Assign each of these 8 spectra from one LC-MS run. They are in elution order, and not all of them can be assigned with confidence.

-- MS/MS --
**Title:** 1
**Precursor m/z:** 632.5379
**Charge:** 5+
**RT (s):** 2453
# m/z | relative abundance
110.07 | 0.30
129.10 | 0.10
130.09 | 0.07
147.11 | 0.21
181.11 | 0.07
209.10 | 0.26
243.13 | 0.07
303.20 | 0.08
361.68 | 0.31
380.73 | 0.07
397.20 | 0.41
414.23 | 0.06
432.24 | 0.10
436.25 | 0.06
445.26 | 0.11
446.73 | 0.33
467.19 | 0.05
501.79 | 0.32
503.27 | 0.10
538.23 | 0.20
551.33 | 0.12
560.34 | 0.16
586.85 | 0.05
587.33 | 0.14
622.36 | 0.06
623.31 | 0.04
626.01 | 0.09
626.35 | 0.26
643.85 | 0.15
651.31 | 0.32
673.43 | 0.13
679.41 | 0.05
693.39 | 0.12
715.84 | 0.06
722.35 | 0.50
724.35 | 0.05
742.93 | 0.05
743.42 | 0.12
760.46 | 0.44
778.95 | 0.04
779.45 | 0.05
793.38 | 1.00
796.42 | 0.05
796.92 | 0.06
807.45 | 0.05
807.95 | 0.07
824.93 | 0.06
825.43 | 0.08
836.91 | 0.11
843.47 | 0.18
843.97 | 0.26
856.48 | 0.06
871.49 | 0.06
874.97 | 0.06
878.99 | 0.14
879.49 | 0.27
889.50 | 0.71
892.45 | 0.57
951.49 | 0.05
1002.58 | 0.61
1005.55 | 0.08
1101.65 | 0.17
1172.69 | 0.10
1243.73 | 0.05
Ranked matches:
* VNHPSEMLHIGQSLEVVILEVDREKER via the M+2 peak 60%
Peak assignments: immonium H (110.07); y9++ (587.33); y10++ (643.85); y11++ (693.39); b13++ (715.84); y12++ (742.93); y13++ (807.45); y13++ iso1 (807.95); b15++ (836.91)

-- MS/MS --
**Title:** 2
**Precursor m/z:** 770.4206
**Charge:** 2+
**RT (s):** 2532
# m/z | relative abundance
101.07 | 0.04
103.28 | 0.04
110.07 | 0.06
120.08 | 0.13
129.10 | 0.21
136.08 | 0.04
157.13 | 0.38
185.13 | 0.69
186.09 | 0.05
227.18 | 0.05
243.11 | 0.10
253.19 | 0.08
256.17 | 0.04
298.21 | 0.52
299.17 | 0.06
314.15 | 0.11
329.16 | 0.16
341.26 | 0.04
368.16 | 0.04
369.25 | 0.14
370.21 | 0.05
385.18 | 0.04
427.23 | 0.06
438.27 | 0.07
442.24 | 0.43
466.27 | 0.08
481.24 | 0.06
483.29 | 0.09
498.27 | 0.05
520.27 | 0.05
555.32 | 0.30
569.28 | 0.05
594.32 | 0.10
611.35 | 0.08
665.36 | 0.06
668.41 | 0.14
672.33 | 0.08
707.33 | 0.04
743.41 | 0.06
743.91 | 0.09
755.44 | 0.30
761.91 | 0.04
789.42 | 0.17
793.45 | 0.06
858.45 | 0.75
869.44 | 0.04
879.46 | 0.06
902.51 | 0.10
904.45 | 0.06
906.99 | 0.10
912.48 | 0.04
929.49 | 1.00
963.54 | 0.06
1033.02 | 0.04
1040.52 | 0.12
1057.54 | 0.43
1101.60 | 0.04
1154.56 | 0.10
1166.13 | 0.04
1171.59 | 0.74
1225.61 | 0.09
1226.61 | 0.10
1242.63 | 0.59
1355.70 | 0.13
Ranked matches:
* ALLANQACSLILN[-17.0265]GR 70%
Peak assignments: immonium Q (101.07); a2 (157.13); b2 (185.13); int. AN (186.09); int. LL (227.18); int. NQ (243.11); b3 (298.21); int. LAN (299.17); int. ANQ (314.15); y3 (329.16); a4 (341.26); b4 (369.25); int. ANQA (385.18); int. LANQ (427.23); y4 (442.24); b5-NH3 (466.27); b5 (483.29); y10-H2O++ (520.27); y5 (555.32); b6-NH3 (594.32); b6 (611.35); b7-NH3 (665.36); y6 (668.41); y7 (755.44); parent-NH3++ (761.91); y8 (858.45); y9 (929.49); y10-NH3 (1040.52); y10 (1057.54); y11-NH3 (1154.56); y11 (1171.59); y12-NH3 (1225.61); y12-NH3 iso1 (1226.61); y12 (1242.63); y13 (1355.70)

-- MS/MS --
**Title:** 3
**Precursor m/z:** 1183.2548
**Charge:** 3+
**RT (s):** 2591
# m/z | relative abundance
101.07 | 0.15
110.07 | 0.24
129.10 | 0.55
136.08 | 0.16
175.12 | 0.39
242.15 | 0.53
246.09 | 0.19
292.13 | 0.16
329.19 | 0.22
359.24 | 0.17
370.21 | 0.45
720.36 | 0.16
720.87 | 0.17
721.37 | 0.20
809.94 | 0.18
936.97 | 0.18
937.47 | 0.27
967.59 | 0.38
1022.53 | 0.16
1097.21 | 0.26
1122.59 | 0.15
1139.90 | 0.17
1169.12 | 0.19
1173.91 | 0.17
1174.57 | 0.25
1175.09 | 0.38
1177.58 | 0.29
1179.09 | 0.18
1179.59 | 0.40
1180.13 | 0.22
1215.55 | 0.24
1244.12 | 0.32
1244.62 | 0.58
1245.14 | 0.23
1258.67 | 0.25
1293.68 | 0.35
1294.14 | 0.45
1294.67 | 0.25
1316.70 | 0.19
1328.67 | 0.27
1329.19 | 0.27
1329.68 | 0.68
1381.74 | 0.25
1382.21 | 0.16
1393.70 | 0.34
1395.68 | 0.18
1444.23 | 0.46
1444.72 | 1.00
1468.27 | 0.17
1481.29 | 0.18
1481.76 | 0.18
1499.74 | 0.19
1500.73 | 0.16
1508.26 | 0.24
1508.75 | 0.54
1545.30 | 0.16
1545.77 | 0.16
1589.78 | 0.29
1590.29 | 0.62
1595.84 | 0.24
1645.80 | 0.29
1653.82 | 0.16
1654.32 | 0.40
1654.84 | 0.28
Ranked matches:
* IQQYQTEAVENTVAVFTGQ[+0.9840]PSYAIEGYRLDR 35%
Peak assignments: immonium Q (101.07); immonium Y (136.08); y1 (175.12); b2 (242.15); b3 (370.21); y12++ (720.36); y12++ iso1 (720.87); y12++ iso2 (721.37); y16++ (937.47); y18++ (1022.53); y20++ (1122.59); parent-NH3+++ (1177.58); y21++ (1179.59); y22++ (1244.12); y22++ iso1 (1244.62); y23++ (1293.68); y24++ (1329.19); y24++ iso1 (1329.68); y25++ (1393.70); y26++ (1444.23); y26++ iso1 (1444.72); y27-NH3++ (1499.74); y27++ (1508.26); y27++ iso1 (1508.75); y28++ (1589.78); y28++ iso1 (1590.29); y29++ (1653.82); y29++ iso1 (1654.32)

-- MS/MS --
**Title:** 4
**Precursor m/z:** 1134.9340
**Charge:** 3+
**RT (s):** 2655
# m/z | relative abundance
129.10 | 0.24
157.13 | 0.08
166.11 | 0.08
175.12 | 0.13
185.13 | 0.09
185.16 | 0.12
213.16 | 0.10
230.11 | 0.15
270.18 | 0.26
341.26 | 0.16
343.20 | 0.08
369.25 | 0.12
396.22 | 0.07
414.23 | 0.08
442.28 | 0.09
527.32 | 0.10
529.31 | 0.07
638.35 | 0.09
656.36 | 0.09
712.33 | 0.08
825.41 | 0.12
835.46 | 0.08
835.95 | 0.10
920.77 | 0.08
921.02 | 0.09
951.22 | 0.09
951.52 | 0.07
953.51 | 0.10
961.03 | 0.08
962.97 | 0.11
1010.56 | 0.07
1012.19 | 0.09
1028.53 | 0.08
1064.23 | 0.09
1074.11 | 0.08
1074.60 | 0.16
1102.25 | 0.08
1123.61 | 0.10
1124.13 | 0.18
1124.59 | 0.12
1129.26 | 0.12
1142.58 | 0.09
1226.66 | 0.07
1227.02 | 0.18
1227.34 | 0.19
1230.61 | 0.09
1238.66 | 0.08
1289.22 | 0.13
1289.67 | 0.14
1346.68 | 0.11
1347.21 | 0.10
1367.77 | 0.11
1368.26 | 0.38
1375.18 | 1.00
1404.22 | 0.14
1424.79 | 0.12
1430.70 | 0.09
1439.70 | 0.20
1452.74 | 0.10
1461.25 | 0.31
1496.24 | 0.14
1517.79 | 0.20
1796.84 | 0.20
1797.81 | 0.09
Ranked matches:
* VLGVINDDTN[+0.9840]DVGAVHLGIVHLFELDTDRVR 85%
* VLGVINDDTNDVGAVHLGIVHLFELDTDRVR via the M+1 peak 5%
Chemical formula: C149H240N42O49; Organism: Akkermansia muciniphila; Residues the ladder does not order: V1-L2, D8-T9, N10-D11, G13-L17, G18-V30
Peak assignments, assuming the first: y1 (175.12); a2 (185.16); b2 (213.16); b3 (270.18); a4 (341.26); b4 (369.25); y14++ (835.46); y14++ iso1 (835.95); y16-H2O++ (951.52); y19++ (1074.11); y20++ (1123.61); parent-NH3+++ (1129.26); y22++ (1238.66); y24++ (1346.68); y25++ (1404.22); y26-NH3++ (1452.74); y26++ (1461.25); y27++ (1517.79)

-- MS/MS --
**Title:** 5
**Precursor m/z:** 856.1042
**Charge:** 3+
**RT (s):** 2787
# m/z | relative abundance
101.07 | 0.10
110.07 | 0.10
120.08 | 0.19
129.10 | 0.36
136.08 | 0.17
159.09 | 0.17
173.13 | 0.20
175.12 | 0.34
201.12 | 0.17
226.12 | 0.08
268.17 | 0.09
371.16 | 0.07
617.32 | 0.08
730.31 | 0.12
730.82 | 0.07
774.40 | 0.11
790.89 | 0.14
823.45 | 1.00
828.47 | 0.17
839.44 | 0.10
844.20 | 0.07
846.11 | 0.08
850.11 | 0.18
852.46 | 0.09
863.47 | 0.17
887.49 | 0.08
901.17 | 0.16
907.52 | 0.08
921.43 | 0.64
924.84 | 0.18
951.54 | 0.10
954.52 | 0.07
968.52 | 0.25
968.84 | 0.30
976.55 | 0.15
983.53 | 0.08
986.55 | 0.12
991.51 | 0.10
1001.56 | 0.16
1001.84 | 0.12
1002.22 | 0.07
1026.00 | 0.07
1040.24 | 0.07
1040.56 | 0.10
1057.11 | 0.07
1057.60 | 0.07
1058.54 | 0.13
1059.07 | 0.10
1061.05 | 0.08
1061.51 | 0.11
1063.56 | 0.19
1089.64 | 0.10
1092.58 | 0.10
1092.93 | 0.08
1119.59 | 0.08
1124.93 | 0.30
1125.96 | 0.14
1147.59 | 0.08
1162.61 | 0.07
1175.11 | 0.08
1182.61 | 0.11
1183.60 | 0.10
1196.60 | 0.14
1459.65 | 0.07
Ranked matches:
* SIVEANIGDVGRFAEVLNSMPAVR + a sodium ion in place of a proton (+21.982 Da) (site open) 40%
Peak assignments: immonium F (120.08); a2 (173.13); y1 (175.12); b2 (201.12); int. PAV (268.17); b12++ (617.32); y7 (774.40); b15++ (790.89); y15++ (823.45); parent-H2O+++ (850.11); y8 (887.49); b9 (921.43); y9 (986.55); y20++ (1058.54); y22++ (1183.60); b23++ (1196.60)

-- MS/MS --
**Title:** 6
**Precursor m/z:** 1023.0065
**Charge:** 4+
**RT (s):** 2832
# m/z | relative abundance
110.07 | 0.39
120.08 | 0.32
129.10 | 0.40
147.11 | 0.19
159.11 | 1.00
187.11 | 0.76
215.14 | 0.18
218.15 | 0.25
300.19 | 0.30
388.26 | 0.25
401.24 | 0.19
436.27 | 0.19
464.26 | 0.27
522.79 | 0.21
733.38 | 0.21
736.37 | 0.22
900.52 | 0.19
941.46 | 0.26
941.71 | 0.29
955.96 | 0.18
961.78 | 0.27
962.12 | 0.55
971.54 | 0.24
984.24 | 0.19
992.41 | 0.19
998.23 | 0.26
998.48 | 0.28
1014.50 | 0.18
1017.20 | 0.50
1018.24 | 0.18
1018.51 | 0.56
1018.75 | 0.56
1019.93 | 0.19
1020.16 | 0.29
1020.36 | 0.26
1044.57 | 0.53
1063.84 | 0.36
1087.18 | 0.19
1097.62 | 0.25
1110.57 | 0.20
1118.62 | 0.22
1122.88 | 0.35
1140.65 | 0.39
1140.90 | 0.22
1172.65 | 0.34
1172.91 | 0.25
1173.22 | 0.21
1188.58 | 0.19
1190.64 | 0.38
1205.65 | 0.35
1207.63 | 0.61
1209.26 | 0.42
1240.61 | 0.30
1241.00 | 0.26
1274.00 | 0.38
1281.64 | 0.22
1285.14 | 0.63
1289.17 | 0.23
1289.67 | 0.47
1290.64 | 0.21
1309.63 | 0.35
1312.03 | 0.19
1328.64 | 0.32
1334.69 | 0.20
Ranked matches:
* VGLGHGN[-17.0265]LAAM[+15.9949]LLRDETECFCFLAGHESFAAAEGAIGIAK 25%
Peak assignments: immonium H (110.07); immonium F (120.08); a2 (129.10); y1 (147.11); y2 (218.15); y4 (388.26); a5 (436.27); b5 (464.26); y15++ (736.37); y10 (900.52); b27+++ (962.12); y11 (971.54); y39++++ (998.23); y39++++ iso1 (998.48); parent-H2O++++ (1018.51); parent-NH3++++ (1018.75); b30+++ (1063.84); y12 (1118.62); b34+++ (1173.22); y13 (1205.65); y35+++ (1209.26); b25++ (1309.63); y14 (1334.69)

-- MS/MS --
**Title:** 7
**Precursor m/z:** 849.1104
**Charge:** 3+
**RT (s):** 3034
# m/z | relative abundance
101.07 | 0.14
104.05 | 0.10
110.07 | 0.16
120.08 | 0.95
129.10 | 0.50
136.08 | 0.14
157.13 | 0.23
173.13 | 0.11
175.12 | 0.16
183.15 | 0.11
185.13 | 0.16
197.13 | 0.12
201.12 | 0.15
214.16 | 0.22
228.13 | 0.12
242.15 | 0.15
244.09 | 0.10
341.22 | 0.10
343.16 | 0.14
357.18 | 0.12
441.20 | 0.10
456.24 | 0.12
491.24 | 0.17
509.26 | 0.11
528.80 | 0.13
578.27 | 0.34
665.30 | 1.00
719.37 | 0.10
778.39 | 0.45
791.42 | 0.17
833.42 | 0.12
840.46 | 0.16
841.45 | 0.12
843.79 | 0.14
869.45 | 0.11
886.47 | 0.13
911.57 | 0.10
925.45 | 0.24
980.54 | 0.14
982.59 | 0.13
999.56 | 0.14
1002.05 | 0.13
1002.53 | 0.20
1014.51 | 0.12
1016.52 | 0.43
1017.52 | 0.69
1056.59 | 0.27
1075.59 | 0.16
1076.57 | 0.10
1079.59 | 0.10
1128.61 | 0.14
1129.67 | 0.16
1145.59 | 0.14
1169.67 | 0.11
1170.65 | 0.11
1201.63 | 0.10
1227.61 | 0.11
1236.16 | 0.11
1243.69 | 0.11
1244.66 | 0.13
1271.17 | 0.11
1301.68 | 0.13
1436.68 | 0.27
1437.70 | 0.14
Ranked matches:
* VLDGAIVVFCGVAGVQ[+0.9840]PQTETVWR 30%
* VLDGAIVVFCGVAGVQPQTETVWR via the M+1 peak 10%
Peak assignments, assuming the first: immonium Q (101.07); immonium F (120.08); y1 (175.12); b5 (456.24); y22+++ (778.39); y6 (791.42); y8 (1016.52); y10-NH3 (1227.61); b13 (1244.66); b14 (1301.68)

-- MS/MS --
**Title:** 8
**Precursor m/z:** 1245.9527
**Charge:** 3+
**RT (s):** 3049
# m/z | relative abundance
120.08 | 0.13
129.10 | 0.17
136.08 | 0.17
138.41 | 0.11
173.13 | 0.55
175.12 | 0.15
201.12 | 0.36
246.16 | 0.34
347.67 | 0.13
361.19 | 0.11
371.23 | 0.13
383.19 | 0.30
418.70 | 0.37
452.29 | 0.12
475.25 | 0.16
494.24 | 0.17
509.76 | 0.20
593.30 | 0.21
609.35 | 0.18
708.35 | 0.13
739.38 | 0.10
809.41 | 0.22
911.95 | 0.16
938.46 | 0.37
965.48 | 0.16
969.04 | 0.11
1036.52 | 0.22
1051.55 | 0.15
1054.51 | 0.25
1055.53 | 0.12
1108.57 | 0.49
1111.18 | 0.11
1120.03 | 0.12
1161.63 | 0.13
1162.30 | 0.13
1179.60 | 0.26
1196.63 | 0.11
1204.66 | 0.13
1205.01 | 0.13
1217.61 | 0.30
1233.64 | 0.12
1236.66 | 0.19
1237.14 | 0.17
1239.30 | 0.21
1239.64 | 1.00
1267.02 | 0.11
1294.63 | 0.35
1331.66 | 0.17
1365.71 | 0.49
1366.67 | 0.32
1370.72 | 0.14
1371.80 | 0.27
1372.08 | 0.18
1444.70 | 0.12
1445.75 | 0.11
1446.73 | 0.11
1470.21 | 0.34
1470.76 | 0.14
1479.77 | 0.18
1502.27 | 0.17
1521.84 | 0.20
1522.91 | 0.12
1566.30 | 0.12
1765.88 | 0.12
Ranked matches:
* AGDHIVSSSTVYGGTYNLFANTLADAGIETTFVDAR via the M+2 peak 55%
* AGDHIVSSSTVYGGTYNLFAN[+0.9840]TLADAGIETTFVDAR via the M+1 peak 35%
Organism: Akkermansia muciniphila
Peak assignments, assuming the first: immonium F (120.08); immonium Y (136.08); y1 (175.12); y2 (246.16); y3 (361.19); b9-H2O++ (418.70); b5 (494.24); b6 (593.30); y7 (809.41); b18++ (911.95); y8 (938.46); b11-H2O (1036.52); y9 (1051.55); b11 (1054.51); y10 (1108.57); b22-NH3++ (1120.03); y11 (1179.60); y12 (1294.63); y25-H2O++ (1331.66)

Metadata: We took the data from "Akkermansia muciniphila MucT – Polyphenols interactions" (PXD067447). The sample was prepared from Akkermansia muciniphila ATCC BAA-835. Recorded for this sample: strain: MucT (ATCC BAA-835); material: cells; medium: basal medium; treatment: vehicle control; time: 21 h. For digestion, trypsin was used. MS instrument: Orbitrap Exploris 480 | fragmentation: HCD.